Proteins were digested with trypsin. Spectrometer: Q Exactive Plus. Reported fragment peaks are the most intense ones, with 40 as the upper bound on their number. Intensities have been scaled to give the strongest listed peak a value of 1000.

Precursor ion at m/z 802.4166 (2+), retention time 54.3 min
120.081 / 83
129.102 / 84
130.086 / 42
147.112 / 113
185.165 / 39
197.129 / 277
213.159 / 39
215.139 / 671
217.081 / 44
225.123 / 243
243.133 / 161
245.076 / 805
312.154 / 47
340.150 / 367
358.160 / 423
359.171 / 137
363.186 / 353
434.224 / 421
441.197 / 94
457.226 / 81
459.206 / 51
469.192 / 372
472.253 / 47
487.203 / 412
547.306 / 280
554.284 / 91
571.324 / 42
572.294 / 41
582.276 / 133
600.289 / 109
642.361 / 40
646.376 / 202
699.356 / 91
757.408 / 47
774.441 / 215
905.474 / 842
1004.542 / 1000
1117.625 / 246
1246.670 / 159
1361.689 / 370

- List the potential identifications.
  EIDEIVMQVLASEK
Probability correct: 99%

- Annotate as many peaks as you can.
  129.102 [y1-H2O], 130.086 [y1-NH3], 147.112 [y1], 185.165 [int. IV-CO], 213.159 [int. IV], 215.139 [a2], 217.081 [int. SE], 225.123 [b2-H2O], 243.133 [b2], 245.076 [int. DE], 340.150 [b3-H2O], 358.160 [b3], 359.171 [int. VMQ], 363.186 [y3], 434.224 [y4], 457.226 [int. DEIV], 459.206 [a4], 469.192 [b4-H2O], 487.203 [b4], 547.306 [y5], 572.294 [a5], 582.276 [b5-H2O], 600.289 [b5], 646.376 [y6], 699.356 [b6], 757.408 [y7-NH3], 774.441 [y7], 905.474 [y8], 1004.542 [y9], 1117.625 [y10], 1246.670 [y11], 1361.689 [y12]